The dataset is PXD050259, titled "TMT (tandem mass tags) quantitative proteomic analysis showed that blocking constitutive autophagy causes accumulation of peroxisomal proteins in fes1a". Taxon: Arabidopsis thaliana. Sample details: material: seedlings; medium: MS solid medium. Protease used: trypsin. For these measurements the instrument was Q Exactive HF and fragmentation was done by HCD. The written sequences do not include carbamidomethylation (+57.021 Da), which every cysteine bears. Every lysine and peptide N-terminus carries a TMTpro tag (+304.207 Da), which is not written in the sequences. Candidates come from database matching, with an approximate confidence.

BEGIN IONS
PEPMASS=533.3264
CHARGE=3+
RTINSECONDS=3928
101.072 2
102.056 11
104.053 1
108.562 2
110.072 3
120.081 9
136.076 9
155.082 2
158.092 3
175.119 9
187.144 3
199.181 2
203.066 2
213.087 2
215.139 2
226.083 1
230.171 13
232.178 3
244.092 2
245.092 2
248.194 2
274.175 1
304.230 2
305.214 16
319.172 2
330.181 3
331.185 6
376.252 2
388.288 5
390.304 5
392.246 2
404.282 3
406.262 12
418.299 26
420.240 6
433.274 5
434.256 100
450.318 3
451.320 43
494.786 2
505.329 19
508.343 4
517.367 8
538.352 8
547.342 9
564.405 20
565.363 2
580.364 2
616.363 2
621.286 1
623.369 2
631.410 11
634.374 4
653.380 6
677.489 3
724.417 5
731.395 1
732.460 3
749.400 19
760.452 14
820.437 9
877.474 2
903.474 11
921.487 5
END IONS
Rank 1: LESDATLLK
Estimated confidence: 0.99
Runners-up: -
Mods: only the fixed ones; Monoisotopic mass: 1596.9584 Da; Precursor error: -0.6 ppm
Peaks accounted for: imm(E) = 102.056, tag ion = 305.214, a1+ = 390.304, b1+ = 418.299, y1+ = 451.320, b2+ = 547.342, y2+ = 564.405, b3-H2O+ = 616.363, b3+ = 634.374, y3+ = 677.489, b4-H2O+ = 731.395, b4+ = 749.400, b5+ = 820.437, b6-H2O+ = 903.474, b6+ = 921.487